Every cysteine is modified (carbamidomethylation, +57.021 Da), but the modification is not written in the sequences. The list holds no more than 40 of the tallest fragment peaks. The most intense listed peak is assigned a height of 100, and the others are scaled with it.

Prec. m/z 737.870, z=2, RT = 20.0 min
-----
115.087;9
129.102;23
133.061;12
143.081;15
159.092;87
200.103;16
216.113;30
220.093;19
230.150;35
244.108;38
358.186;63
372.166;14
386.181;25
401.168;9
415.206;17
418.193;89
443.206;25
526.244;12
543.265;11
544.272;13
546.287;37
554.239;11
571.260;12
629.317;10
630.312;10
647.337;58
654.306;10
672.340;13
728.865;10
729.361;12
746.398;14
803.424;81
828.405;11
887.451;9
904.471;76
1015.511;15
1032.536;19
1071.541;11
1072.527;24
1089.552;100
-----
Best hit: AAGWGQTGVTKPTSN
Reliability: 99%
Mods: none; Calculated mass: 1473.7212 Da; Share of listed intensity explained: 94%; Backbone bonds with an ion: 12 of 14; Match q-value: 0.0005; Organism: Rattus norvegicus; Observed mass: 1473.725 Da
Interpreted peaks: 115.087 [a2]; 133.061 [y1]; 143.081 [b2]; 159.092 [imm(W)]; 200.103 [b3]; 216.113 [GW-CO internal]; 220.093 [y2]; 230.150 [TK internal]; 244.108 [GW internal]; 358.186 [a4]; 372.166 [WGQ internal]; 386.181 [b4]; 401.168 [y4-NH3]; 415.206 [a5]; 418.193 [y4]; 443.206 [b5]; 543.265 [a6]; 546.287 [y5]; 554.239 [b6-NH3]; 571.260 [b6]; 630.312 [y6-NH3]; 647.337 [y6]; 654.306 [b7-H2O]; 728.865 [prec-H2O^2+]; 729.361 [prec-NH3^2+]; 746.398 [y7]; 803.424 [y8]; 828.405 [b9]; 887.451 [y9-NH3]; 904.471 [y9]; 1015.511 [y10-NH3]; 1032.536 [y10]; 1071.541 [y11-H2O]; 1072.527 [y11-NH3]; 1089.552 [y11]

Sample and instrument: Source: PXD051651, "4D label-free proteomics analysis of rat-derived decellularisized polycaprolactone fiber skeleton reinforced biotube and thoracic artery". The analysed material came from Rattus norvegicus. Experimental condition: material: decellularized polycaprolactone fiber reinforced biotube. The enzyme used for digestion was trypsin. These are HCD spectra acquired on Orbitrap Fusion.